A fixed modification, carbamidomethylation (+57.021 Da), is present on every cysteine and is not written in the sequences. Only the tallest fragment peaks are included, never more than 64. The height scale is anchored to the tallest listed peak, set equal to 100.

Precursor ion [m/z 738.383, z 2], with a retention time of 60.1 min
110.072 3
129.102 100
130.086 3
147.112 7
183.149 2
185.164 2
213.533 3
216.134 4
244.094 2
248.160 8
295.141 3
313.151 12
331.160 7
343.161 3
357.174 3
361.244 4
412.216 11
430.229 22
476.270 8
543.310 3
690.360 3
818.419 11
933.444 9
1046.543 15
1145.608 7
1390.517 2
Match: DSKVIDGAVDDLTK (99%)
Modified residues: none
Chemical formula: C62H106N16O25
Theoretical neutral mass: 1474.7515 Da
Share of listed intensity explained: 94%
Bond coverage: 9 of 13
Stretches of unproven order: D1-K3, G7-A8, V9-D10
Peaks accounted for: 129.102 y1-H2O, 130.086 y1-NH3, 147.112 y1, 216.134 internal SK, 244.094 internal DGA, 248.160 y2, 313.151 b3-H2O, 331.160 b3, 343.161 internal DGAV, 357.174 internal IDGA, 361.244 y3, 412.216 b4-H2O, 430.229 b4, 476.270 y4, 543.310 b5, 690.360 y6, 818.419 y8, 933.444 y9, 1046.543 y10, 1145.608 y11

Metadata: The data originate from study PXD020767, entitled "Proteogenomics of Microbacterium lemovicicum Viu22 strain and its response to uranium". The origin of the sample is Microbacterium sp. LEw-1055. Experimental condition: strain: Viu22. Proteolysis was carried out with trypsin. The mass spectrometer used for acquisition was Q Exactive HF.